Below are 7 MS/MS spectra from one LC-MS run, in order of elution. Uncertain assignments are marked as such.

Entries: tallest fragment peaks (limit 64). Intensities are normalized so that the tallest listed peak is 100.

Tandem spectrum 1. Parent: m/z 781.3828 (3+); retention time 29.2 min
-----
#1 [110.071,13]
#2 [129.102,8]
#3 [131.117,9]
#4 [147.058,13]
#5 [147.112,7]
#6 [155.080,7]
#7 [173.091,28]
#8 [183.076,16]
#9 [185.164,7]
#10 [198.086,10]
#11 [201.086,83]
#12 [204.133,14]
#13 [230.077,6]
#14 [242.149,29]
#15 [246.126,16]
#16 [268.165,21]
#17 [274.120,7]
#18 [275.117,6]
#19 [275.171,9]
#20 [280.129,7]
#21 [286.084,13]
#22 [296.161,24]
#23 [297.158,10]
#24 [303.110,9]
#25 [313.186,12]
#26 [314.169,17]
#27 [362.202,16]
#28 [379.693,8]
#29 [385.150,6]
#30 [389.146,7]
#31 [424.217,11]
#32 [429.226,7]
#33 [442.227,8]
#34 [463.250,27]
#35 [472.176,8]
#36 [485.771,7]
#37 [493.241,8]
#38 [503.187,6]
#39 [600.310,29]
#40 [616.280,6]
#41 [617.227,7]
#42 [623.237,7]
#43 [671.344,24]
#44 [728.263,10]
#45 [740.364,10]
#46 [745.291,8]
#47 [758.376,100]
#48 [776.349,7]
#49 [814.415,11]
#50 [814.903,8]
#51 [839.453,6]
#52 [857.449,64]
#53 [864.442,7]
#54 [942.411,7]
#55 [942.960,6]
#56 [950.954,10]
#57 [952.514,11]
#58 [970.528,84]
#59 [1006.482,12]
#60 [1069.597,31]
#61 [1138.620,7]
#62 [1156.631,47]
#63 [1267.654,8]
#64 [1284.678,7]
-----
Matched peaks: 147.112 is y1 +K | 204.133 is y2 +G | 275.171 is y3 +A | 362.202 is y4 +S | 463.250 is y5 +T | 600.310 is y6 +H | 671.344 is y7 +A | 758.376 is y8 +S | 379.693 is y8^2+ | 857.449 is y9 +V | 429.226 is y9^2+ | 970.528 is y10 +L | 485.771 is y10^2+ | 1069.597 is y11 +V | 1156.631 is y12 +S | 1284.678 is y13 +Q | 950.954 is y18^2+ | 201.086 is b2 +EA | 314.169 is b3 +I | 442.227 is b4 +Q | 616.280 is b5 +C[+71.0371] | 129.102 is y1-H2O | 740.364 is y8-H2O | 952.514 is y10-H2O | 1138.620 is y12-H2O | 1267.654 is y13-NH3 | 1006.482 is y19-NH3^2+ | 183.076 is b2-H2O | 296.161 is b3-H2O | 424.217 is b4-H2O | 173.091 is a2 | 230.077 is DN internal | 242.149 is IQ internal | 246.126 is C[+71.0371]V-CO internal | 274.120 is C[+71.0371]V internal | 275.117 is QC[+71.0371]-CO internal | 303.110 is QC[+71.0371] internal | 313.186 is AIQ internal | 389.146 is C[+71.0371]VD internal | 472.176 is DNNQ internal | 503.187 is C[+71.0371]VDN internal | 110.071 is imm. H
Interpretation: EAIQC[+71.0371]VDNNQSVLVSAHTSAGK
Match probability: 90%
Lower-ranked matches: none close

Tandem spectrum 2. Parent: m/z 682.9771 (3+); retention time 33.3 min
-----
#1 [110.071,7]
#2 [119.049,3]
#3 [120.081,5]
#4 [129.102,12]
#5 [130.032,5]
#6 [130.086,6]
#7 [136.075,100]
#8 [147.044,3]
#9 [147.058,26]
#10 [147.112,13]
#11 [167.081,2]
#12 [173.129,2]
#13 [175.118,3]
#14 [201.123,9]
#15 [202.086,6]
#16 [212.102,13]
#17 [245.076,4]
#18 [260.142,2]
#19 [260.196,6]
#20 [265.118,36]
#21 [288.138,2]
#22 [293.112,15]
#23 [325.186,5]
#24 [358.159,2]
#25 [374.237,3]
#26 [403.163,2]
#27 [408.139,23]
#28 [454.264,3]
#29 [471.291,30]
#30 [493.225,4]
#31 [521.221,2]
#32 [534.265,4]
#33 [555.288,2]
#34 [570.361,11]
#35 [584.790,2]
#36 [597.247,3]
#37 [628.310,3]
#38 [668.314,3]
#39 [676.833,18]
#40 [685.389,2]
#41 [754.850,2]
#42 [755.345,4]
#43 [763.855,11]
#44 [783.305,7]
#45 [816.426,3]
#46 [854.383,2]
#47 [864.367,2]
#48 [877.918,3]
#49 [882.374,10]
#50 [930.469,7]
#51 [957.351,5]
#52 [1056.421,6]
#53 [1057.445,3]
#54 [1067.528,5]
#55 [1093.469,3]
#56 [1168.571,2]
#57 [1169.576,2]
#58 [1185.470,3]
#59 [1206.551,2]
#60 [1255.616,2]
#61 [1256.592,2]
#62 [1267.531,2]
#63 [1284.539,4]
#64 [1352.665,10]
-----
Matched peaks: 147.112 is y1 +K | 260.196 is y2 +I | 374.237 is y3 +N | 471.291 is y4 +P | 570.361 is y5 +V | 685.389 is y6 +D | 816.426 is y7 +M | 930.469 is y8 +N | 1067.528 is y9 +H | 534.265 is y9^2+ | 1168.571 is y10 +T | 584.790 is y10^2+ | 1255.616 is y11 +S | 628.310 is y11^2+ | 1352.665 is y12 +P | 676.833 is y12^2+ | 763.855 is y13^2+ +C[+71.0371] | 877.918 is y15^2+ +DI | 293.112 is b2 +YE | 408.139 is b3 +D | 521.221 is b4 +I | 129.102 is y1-H2O | 130.086 is y1-NH3 | 454.264 is y4-NH3 | 668.314 is y12-NH3^2+ | 754.850 is y13-H2O^2+ | 755.345 is y13-NH3^2+ | 265.118 is a2 | 493.225 is a4 | 212.102 is PN internal | 245.076 is ED internal | 260.142 is IC[+71.0371]-CO internal | 288.138 is IC[+71.0371] internal | 325.186 is PNI internal | 358.159 is EDI internal | 403.163 is DIC[+71.0371] internal | 110.071 is imm. H | 136.075 is imm. Y | 1169.576 is y10 isotope
Interpretation: YEDIC[+71.0371]PSTHNMDVPNIK
Match probability: 90%
Lower-ranked matches: none close

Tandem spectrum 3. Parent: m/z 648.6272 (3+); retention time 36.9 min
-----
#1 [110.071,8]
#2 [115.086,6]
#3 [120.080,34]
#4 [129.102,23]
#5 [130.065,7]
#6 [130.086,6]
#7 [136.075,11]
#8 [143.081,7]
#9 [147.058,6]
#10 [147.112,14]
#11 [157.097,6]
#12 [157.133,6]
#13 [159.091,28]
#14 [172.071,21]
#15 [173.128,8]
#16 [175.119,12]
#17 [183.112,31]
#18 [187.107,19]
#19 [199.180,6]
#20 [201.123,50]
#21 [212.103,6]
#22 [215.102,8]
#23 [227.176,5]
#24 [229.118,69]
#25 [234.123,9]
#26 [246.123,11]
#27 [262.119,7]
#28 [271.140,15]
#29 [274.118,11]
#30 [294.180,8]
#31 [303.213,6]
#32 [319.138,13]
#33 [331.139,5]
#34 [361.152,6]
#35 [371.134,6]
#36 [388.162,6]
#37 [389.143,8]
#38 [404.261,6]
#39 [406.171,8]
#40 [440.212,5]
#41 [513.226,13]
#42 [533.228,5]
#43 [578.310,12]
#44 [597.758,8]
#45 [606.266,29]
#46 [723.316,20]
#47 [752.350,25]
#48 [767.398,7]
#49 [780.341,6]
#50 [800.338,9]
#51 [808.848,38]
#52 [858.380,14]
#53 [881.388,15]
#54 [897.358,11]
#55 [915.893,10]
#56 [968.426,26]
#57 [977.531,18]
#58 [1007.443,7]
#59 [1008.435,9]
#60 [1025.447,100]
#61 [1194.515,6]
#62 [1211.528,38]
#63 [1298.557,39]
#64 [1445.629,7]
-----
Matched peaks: 147.112 is y1 +K | 303.213 is y2 +R | 404.261 is y3 +T | 578.310 is y4 +C[+71.0371] | 752.350 is y5 +C[+71.0371] | 881.388 is y6 +E | 968.426 is y7 +S | 1025.447 is y8 +G | 513.226 is y8^2+ | 1211.528 is y9 +W | 606.266 is y9^2+ | 1298.557 is y10 +S | 1445.629 is y11 +F | 723.316 is y11^2+ | 780.341 is y12^2+ +N | 808.848 is y13^2+ +G | 858.380 is y14^2+ +V | 915.893 is y15^2+ +D | 229.118 is b2 +LD | 129.102 is y1-H2O | 130.086 is y1-NH3 | 1007.443 is y8-H2O | 597.758 is y9-NH3^2+ | 800.338 is y13-NH3^2+ | 201.123 is a2 | 157.097 is VG internal | 172.071 is GN internal | 187.107 is DV-CO internal | 215.102 is DV internal | 234.123 is NF-CO internal | 246.123 is SW-CO internal | 262.119 is NF internal | 271.140 is VGN internal | 274.118 is SW internal | 319.138 is GNF internal | 331.139 is SWG internal | 406.171 is GNFS internal | 120.080 is imm. F | 159.091 is imm. W
Interpretation: LDVGNFSWGSEC[+71.0371]C[+71.0371]TRK
Match probability: 90%
Lower-ranked matches: none close

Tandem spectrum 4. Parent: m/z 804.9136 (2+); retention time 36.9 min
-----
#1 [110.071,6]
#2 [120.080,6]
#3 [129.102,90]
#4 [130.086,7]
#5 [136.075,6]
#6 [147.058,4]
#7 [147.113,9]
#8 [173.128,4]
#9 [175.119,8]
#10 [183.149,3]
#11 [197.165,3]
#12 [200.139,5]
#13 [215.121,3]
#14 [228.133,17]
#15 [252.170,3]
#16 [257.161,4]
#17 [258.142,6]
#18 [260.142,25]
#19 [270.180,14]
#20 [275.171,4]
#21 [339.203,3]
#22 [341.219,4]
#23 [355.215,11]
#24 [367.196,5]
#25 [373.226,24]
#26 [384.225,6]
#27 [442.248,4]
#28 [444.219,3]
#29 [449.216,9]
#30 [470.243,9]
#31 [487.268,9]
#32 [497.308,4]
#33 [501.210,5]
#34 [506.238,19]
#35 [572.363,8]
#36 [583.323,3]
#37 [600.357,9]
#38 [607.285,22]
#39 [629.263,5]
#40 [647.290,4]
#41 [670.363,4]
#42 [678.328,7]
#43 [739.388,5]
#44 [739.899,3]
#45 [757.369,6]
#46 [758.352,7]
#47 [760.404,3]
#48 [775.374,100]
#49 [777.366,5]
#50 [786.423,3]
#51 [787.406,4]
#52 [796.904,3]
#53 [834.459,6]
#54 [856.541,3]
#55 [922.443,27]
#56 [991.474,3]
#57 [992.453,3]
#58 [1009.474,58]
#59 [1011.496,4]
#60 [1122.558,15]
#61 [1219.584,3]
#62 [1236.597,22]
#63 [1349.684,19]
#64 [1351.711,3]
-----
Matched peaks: 147.113 is y1 +K | 275.171 is y2 +Q | 449.216 is y3 +C[+71.0371] | 506.238 is y4 +G | 607.285 is y5 +T | 678.328 is y6 +A | 775.374 is y7 +P | 922.443 is y8 +F | 1009.474 is y9 +S | 1122.558 is y10 +I | 1236.597 is y11 +N | 1349.684 is y12 +L | 739.388 is y13^2+ +K | 260.142 is b2 +MK | 373.226 is b3 +L | 487.268 is b4 +N | 600.357 is b5 +I | 834.459 is b7 +SF | 129.102 is y1-H2O | 130.086 is y1-NH3 | 257.161 is y2-H2O | 258.142 is y2-NH3 | 757.369 is y7-H2O | 758.352 is y7-NH3 | 992.453 is y9-NH3 | 1219.584 is y11-NH3 | 355.215 is b3-H2O | 470.243 is b4-NH3 | 583.323 is b5-NH3 | 670.363 is b6-NH3 | 200.139 is LN-CO internal | 228.133 is LN internal | 341.219 is LNI internal | 501.210 is PATGC[+71.0371] internal | 120.080 is imm. F
Interpretation: MKLNISFPATGC[+71.0371]QK
Match probability: 90%
Lower-ranked matches: none close

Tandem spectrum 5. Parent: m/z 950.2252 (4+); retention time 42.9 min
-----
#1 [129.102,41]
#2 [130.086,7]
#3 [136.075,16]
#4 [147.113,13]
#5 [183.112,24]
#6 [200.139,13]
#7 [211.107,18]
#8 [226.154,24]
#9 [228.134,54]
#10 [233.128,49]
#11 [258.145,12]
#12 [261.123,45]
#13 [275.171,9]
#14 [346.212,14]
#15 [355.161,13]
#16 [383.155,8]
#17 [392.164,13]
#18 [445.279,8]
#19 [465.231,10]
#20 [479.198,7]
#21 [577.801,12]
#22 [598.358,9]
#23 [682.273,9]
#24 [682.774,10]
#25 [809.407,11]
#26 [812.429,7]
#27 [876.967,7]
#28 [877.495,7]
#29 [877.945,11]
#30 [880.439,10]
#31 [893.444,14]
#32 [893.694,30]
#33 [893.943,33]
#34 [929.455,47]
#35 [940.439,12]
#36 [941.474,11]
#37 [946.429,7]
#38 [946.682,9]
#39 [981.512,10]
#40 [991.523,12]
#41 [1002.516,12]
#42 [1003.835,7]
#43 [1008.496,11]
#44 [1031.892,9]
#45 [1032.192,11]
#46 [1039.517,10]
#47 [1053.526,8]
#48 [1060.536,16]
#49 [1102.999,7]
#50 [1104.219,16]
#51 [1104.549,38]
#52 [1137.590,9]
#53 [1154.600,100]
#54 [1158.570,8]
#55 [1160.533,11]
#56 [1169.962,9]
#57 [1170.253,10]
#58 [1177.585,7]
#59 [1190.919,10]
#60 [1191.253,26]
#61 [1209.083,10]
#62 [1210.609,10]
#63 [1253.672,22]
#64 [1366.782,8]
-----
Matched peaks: 147.113 is y1 +K | 275.171 is y2 +Q | 445.279 is y4 +VA | 929.455 is y8 | 465.231 is y8^2+ | 1154.600 is y10 +PK | 577.801 is y10^2+ | 1253.672 is y11 +V | 812.429 is y14^2+ +EQI | 991.523 is y17^2+ +TEK | 1002.516 is y25^3+ | 1060.536 is y27^3+ +SS | 1104.219 is y28^3+ +M | 1158.570 is y29^3+ +Y | 1190.919 is y30^3+ +P | 893.444 is y30^4+ | 228.134 is b2 +IN | 129.102 is y1-H2O | 130.086 is y1-NH3 | 258.145 is y2-NH3 | 211.107 is b2-NH3 | 200.139 is a2 | 226.154 is PK internal | 233.128 is PY-CO internal | 261.123 is PY internal | 392.164 is PYM internal | 479.198 is PYMS internal | 136.075 is imm. Y | 893.694 is y30^4+ isotope | 893.943 is y30^4+ 2nd isotope | 1104.549 is y28^3+ isotope | 1191.253 is y30^3+ isotope
Interpretation: INPYMSSPC[+71.0371]HIEM[+15.9949]ILTEKEQIVPKPEEEVAQK
Match probability: 50%
Lower-ranked matches: INPYM[+15.9949]SSPC[+71.0371]HIEMILTEKEQIVPKPEEEVAQK [40%]
Localization is not certain.

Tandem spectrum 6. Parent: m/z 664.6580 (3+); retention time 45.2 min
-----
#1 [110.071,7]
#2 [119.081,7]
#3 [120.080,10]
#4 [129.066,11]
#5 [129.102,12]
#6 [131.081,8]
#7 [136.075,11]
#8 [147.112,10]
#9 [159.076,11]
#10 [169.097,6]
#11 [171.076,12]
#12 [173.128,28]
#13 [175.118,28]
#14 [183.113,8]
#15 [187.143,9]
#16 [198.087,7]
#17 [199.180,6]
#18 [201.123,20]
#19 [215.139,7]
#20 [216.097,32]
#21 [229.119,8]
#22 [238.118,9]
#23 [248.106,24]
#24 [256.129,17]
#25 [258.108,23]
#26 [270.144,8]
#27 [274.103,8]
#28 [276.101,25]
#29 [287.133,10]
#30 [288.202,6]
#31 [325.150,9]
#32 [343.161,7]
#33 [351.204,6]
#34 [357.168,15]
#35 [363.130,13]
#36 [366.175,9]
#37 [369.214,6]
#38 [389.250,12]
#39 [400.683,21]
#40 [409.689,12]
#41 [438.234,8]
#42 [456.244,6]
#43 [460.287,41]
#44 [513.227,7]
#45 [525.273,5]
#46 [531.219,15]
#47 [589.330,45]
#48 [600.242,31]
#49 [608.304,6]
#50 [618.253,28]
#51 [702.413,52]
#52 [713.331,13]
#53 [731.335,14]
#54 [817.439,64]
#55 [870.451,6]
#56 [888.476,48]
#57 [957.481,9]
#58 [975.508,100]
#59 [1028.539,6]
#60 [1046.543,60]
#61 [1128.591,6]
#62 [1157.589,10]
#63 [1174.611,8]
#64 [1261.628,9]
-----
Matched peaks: 175.118 is y1 +R | 288.202 is y2 +L | 389.250 is y3 +T | 460.287 is y4 +A | 589.330 is y5 +E | 702.413 is y6 +L | 817.439 is y7 +D | 888.476 is y8 +A | 975.508 is y9 +S | 1046.543 is y10 +A | 1174.611 is y11 +Q | 1261.628 is y12 +S | 276.101 is b2 +TC[+71.0371] | 363.130 is b3 +S | 531.219 is b5 +PA | 618.253 is b6 +S | 731.335 is b7 +L | 1028.539 is y10-H2O | 600.242 is b6-H2O | 713.331 is b7-H2O | 248.106 is a2 | 131.081 is AS-CO internal | 159.076 is AS internal | 169.097 is PA internal | 173.128 is SL-CO internal | 183.113 is SL-H2O internal | 187.143 is TL-CO internal | 198.087 is SQ-H2O internal | 201.123 is SL internal | 215.139 is TL internal | 216.097 is SQ internal | 229.119 is DL internal | 238.118 is SPA-H2O internal | 256.129 is SPA internal | 274.103 is SAD internal | 287.133 is SQA internal | 343.161 is SPAS internal | 369.214 is PASL internal | 456.244 is PASLS internal
Interpretation: TC[+71.0371]SPASLSQASADLEATLR
Match probability: 90%
Lower-ranked matches: none close

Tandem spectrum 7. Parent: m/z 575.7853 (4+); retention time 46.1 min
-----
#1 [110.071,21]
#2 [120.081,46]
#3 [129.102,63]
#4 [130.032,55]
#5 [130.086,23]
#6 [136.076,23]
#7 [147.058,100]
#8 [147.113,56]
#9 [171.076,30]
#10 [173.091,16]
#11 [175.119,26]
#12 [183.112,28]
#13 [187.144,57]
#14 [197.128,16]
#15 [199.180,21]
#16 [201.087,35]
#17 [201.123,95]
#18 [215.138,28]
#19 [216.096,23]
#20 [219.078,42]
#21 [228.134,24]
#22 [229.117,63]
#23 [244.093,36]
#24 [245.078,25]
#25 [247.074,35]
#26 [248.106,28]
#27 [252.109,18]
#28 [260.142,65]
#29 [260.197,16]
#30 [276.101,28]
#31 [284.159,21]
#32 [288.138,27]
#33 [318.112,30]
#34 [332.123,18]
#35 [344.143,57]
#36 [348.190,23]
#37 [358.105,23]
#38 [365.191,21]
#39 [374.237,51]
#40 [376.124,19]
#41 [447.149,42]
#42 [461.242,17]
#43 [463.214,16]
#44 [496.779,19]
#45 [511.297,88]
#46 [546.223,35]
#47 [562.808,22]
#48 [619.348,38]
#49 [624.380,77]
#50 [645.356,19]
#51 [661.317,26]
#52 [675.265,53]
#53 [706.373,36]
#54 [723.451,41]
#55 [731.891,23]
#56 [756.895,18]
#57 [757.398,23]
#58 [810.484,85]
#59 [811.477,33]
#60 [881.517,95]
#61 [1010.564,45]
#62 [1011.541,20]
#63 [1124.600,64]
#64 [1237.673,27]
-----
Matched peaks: 147.113 is y1 +K | 260.197 is y2 +L | 374.237 is y3 +N | 511.297 is y4 +H | 624.380 is y5 +L | 723.451 is y6 +V | 810.484 is y7 +S | 881.517 is y8 +A | 1010.564 is y9 +E | 1124.600 is y10 +N | 562.808 is y10^2+ | 1237.673 is y11 +L | 619.348 is y11^2+ | 706.373 is y12^2+ +C[+71.0371] | 756.895 is y13^2+ +T | 229.117 is b2 +VE | 344.143 is b3 +D | 546.223 is b5 +MA | 675.265 is b6 +E | 129.102 is y1-H2O | 130.086 is y1-NH3 | 496.779 is y9-H2O^2+ | 201.123 is a2 | 173.091 is AE-CO internal | 187.144 is LT-CO internal | 197.128 is LT-H2O internal | 201.087 is AE internal | 215.138 is LT internal | 216.096 is NE-CO internal | 219.078 is DM-CO internal | 228.134 is LN internal | 244.093 is NE internal | 245.078 is ED internal | 247.074 is DM internal | 248.106 is TC[+71.0371]-CO internal | 252.109 is HN internal | 260.142 is C[+71.0371]L-CO internal | 276.101 is TC[+71.0371] internal | 288.138 is C[+71.0371]L internal | 318.112 is DMA internal | 365.191 is LHN internal | 110.071 is imm. H | 757.398 is y13^2+ isotope
Interpretation: VEDMAELTC[+71.0371]LNEASVLHNLK
Match probability: 90%
Lower-ranked matches: none close

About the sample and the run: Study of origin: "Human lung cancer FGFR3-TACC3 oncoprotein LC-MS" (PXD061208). Derived from Homo sapiens. RIPA lysis, anti-FLAG M2 bead immunoprecipitation, FASP trypsin digestion; nanoLC (C18, 60 min gradient) on Orbitrap Exploris 480 with FAIMS (-40/-60 V), DDA HCD, label-free. Experimental condition: strain: A549; material: cell lysate immunoprecipitate; genotype: FGFR3 overexpression; extract: anti-FLAG immunoprecipitation. The protease here was trypsin. Measured on Orbitrap Exploris 480 (HCD).